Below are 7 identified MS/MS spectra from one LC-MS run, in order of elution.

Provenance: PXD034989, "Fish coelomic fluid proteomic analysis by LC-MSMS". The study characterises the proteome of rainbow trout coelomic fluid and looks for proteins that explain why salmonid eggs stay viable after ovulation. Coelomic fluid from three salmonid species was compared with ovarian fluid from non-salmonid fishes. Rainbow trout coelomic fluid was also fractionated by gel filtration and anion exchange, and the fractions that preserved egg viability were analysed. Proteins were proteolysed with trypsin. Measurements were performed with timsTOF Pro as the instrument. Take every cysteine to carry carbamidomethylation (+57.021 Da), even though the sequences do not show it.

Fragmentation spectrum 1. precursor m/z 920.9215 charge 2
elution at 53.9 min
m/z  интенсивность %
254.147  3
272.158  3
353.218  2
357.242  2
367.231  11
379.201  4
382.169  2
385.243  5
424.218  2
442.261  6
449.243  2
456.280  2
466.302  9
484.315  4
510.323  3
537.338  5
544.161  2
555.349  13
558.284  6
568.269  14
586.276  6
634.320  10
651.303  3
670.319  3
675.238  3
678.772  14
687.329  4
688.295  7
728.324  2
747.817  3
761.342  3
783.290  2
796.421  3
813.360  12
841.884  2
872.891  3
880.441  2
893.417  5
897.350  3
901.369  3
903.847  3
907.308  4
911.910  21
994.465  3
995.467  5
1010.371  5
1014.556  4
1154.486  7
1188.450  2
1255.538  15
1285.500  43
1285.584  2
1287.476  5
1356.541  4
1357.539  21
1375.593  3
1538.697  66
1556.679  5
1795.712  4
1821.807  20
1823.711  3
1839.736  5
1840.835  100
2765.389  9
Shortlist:
1. TGGSPSVTCTAGMWSDVK | 0.90
Formula: C76H121N21O28S2
Mass error: +8.3 ppm
Share of listed intensity explained: 32%
Ion assignments: 634.320 y(5); 893.417 y(8); 994.465 y(9); 1154.486 y(10); 1255.538 y(11); 1538.697 y(14); 813.360 y(15)++; 841.884 y(16)++; 586.276 b(7); 687.329 b(8); 761.342 y(14)-NH3++; 382.169 b(5)-H2O; 568.269 b(7)-H2O; 1375.593 b(14)-H2O; 558.284 a(7); 911.910 parent-H2O++

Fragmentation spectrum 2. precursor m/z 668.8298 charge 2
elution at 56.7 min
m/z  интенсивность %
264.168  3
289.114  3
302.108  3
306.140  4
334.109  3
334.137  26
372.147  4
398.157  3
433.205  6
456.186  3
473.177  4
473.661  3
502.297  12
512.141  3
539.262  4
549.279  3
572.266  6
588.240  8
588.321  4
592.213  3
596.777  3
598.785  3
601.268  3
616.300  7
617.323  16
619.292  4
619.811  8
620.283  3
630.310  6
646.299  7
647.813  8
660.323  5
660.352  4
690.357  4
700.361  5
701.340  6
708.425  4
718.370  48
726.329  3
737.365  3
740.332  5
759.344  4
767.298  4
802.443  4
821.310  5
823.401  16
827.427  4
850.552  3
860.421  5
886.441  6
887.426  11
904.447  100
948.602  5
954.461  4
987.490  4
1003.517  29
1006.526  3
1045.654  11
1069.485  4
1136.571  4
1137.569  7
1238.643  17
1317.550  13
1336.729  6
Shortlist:
1. DAFVWTDGQAVK | 0.90
Formula: C61H89N15O19
Mass error: -0.6 ppm
Share of listed intensity explained: 53%
Ion assignments: 502.297 y(5); 617.323 y(6); 718.370 y(7); 904.447 y(8); 1003.517 y(9); 334.137 b(3); 433.205 b(4); 619.292 b(5); 700.361 y(7)-H2O; 701.340 y(7)-NH3; 886.441 y(8)-H2O; 887.426 y(8)-NH3; 601.268 b(5)-H2O; 306.140 a(3); 660.323 parent-NH3++; 372.147 int DGQA

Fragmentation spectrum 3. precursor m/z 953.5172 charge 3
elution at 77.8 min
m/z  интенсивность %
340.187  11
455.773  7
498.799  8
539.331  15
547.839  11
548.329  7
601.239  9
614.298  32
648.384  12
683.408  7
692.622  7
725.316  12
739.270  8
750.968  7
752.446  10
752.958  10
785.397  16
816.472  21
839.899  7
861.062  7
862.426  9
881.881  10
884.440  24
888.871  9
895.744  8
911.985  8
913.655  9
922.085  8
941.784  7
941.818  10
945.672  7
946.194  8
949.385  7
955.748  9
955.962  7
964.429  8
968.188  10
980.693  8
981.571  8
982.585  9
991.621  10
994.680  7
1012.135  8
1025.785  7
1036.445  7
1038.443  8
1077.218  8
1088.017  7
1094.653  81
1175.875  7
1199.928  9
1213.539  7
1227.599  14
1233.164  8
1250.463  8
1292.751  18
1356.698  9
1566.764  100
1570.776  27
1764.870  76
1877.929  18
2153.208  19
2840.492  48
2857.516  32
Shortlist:
1. KTPVSGLNIALPTPIEPDTQGLENPEK | 0.90
Formula: C126H208N32O43
Mass error: +7.9 ppm
Share of listed intensity explained: 44%
Ion assignments: 1227.599 y(11); 614.298 y(11)++; 1566.764 y(14); 1764.870 y(16); 1877.929 y(17); 683.408 b(7); 455.773 b(9)++; 981.571 b(10); 1094.653 b(11); 547.839 b(11)++; 1292.751 b(13); 816.472 b(16)++; 1356.698 b(26)++; 340.187 int PIE

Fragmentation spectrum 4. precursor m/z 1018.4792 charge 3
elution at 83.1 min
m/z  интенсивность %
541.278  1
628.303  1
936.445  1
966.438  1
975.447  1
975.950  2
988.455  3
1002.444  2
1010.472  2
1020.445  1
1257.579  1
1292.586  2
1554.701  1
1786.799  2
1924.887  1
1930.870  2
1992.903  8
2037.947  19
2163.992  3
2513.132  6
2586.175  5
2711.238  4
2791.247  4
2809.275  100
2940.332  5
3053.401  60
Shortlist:
1. IMPQASFDQLHMVSETVHDVLHACCK | 0.90
Formula: C130H205N37O40S4
Mass error: +4.3 ppm
Share of listed intensity explained: 77%
Ion assignments: 1002.444 y(8); 2163.992 y(18); 2513.132 y(21); 1292.586 y(22)++; 2809.275 y(24); 2940.332 y(25); 541.278 b(5); 628.303 b(6); 2791.247 y(24)-H2O; 3053.401 parent

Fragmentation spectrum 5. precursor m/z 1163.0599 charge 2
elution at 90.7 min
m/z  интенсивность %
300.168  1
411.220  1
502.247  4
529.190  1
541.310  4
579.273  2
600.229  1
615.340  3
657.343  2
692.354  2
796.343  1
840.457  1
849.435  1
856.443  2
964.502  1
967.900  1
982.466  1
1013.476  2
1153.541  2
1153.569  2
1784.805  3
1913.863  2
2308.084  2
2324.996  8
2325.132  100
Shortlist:
1. LWLQPTTMQDAGQYICMLR | 0.90
Formula: C102H161N27O29S3
Mass error: -2.7 ppm
Share of listed intensity explained: 10%
Ion assignments: 579.273 y(4); 692.354 y(5); 1784.805 y(15); 1013.476 y(17)++; 300.168 b(2); 541.310 b(4); 840.457 b(7)

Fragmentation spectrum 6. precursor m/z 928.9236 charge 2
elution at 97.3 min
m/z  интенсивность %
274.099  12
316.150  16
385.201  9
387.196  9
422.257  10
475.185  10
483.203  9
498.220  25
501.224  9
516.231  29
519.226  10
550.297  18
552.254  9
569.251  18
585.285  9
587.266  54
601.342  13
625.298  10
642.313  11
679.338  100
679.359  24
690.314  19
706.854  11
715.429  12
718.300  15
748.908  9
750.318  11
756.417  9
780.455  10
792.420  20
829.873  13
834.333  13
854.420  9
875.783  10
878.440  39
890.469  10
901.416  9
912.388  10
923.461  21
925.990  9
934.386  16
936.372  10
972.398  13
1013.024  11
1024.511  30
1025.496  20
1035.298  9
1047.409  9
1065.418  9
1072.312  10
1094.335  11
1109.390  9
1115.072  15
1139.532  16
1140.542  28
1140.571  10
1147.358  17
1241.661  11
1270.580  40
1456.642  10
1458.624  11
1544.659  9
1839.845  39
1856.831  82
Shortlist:
1. AELSDAMDTMIEEVFR | 0.99
Formula: C78H125N19O29S2
Mass error: -0.3 ppm
Share of listed intensity explained: 49%
Ion assignments: 550.297 y(4); 679.338 y(5); 792.420 y(6); 923.461 y(7); 1024.511 y(8); 1139.532 y(9); 1270.580 y(10); 1456.642 y(12); 516.231 b(5); 587.266 b(6); 718.300 b(7); 934.386 b(9); 1065.418 b(10); 498.220 b(5)-H2O; 569.251 b(6)-H2O; 1047.409 b(10)-H2O; 690.314 a(7); 1856.831 parent; 316.150 int LSD

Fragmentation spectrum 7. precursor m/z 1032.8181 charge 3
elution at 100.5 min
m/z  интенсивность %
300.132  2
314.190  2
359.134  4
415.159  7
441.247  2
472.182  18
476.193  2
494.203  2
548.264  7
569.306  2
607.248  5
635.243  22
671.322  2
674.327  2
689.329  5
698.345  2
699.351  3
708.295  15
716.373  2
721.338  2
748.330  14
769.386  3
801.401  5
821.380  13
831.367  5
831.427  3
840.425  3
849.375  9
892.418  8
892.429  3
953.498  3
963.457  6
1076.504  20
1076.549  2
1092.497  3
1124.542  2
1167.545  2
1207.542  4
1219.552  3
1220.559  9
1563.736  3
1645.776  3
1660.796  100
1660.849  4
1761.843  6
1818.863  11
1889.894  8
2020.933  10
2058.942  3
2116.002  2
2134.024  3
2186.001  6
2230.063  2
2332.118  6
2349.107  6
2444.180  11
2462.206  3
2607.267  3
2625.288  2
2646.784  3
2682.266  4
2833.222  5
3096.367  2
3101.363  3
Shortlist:
1. [+42.0106]-AWDGYITNLMAGTPPFVQEAAICGSEAGK | 0.99
Formula: C137H206N34O44S2
Mass error: -1.4 ppm
Share of listed intensity explained: 81%
Ion assignments: 548.264 y(6); 708.295 y(7); 821.380 y(8); 892.418 y(9); 963.457 y(10); 1092.497 y(11); 1220.559 y(12); 1563.736 y(15); 1660.796 y(16); 1761.843 y(17); 1818.863 y(18); 1889.894 y(19); 2020.933 y(20); 1124.542 y(22)++; 2349.107 y(23); 2462.206 y(24); 2625.288 y(25); 2682.266 y(26); 300.132 b(2); 415.159 b(3); 472.182 b(4); 635.243 b(5); 748.330 b(6); 849.375 b(7); 1076.504 b(9); 1207.542 b(10); 2230.063 y(22)-H2O; 2332.118 y(23)-NH3; 2444.180 y(24)-H2O; 2607.267 y(25)-H2O; 831.367 b(7)-H2O; 2116.002 b(19)-H2O; 607.248 a(5); 359.134 int WDG; 441.247 int PPFV; 569.306 int PPFVQ; 698.345 int PPFVQE